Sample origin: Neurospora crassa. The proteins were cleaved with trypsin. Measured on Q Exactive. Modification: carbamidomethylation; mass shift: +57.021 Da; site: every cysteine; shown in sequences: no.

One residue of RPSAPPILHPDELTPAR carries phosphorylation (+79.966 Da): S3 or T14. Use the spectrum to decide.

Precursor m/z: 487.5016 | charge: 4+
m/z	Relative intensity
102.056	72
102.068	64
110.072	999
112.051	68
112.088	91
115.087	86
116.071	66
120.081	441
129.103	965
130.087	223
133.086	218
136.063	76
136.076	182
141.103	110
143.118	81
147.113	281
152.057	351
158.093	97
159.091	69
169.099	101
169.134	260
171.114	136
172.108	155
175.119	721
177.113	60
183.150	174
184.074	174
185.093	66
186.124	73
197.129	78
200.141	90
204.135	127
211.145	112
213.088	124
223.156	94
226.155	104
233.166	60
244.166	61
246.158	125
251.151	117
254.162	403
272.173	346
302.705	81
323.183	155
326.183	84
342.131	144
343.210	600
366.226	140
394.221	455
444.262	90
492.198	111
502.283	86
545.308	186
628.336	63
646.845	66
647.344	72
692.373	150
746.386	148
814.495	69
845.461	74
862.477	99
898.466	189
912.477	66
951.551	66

The location is S3: RPS[+79.9663]APPILHPDELTPAR. ion(s): y_4 at 444.262, b_4 at 492.198 and y_8 at 898.466 | fits: S3 | does not fit: T14.

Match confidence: 0.99
Ions assigned: 102.056 -> imm E; 110.072 -> imm H; 112.088 -> imm R-NH3; 158.093 -> y_1-NH3; 172.108 -> y_3++; 175.119 -> y_1; 246.158 -> y_2; 254.162 -> b_2; 323.183 -> b_3-H3PO4; 326.183 -> y_3-NH3; 342.131 -> int(PDE); 343.210 -> y_3; 394.221 -> b_4-H3PO4; 444.262 -> y_4; 492.198 -> b_4; 646.845 -> b_12-H3PO4++; 647.344 -> b_12-H3PO4++ M+1; 814.495 -> b_8-H3PO4; 898.466 -> y_8; 912.477 -> b_8; 951.551 -> b_9-H3PO4